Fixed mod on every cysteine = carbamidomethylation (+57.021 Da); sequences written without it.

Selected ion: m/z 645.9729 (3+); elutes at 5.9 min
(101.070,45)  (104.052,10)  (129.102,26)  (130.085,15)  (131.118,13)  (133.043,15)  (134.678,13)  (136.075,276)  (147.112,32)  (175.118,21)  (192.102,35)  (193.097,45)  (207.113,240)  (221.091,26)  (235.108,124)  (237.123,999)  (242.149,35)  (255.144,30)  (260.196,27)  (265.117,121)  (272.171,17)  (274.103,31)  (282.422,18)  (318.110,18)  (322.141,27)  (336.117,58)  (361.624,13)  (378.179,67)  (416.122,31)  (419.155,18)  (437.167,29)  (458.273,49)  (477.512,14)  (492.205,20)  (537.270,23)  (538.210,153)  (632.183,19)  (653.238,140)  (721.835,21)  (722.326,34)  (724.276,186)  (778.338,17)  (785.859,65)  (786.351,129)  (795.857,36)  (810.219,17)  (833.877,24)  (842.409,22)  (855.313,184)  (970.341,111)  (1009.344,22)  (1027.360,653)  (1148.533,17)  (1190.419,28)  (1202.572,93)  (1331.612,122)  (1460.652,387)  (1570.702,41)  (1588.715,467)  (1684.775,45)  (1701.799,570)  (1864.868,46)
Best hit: AYLQEEERENSEVSPR
Estimated confidence: high, 99%
Other contenders: none
Share of listed intensity explained: 47% | Cleavages seen: 11 of 15 | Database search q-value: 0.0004 | Stretches of unproven order: R8-E9, N10-E12, V13-S14
Marked peaks: immonium Q at 101.070, immonium Y at 136.075, y1 at 175.118, a2 at 207.113, b2 at 235.108, int. LQ at 242.149, y2-NH3 at 255.144, y2 at 272.171, y4 at 458.273, y9^2 at 537.270, y12-H2O^2 at 721.835, y12-NH3^2 at 722.326, y13-H2O^2 at 785.859, y13-NH3^2 at 786.351, y14-H2O^2 at 842.409, b9 at 1148.533, y10 at 1202.572, y11 at 1331.612, y12 at 1460.652, y13-H2O at 1570.702, y13 at 1588.715, y14-NH3 at 1684.775, y14 at 1701.799, y15 at 1864.868

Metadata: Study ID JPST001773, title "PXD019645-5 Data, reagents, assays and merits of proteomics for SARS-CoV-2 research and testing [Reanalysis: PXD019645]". Protein cleavage by trypsin. Acquisition instrument: Orbitrap Fusion Lumos.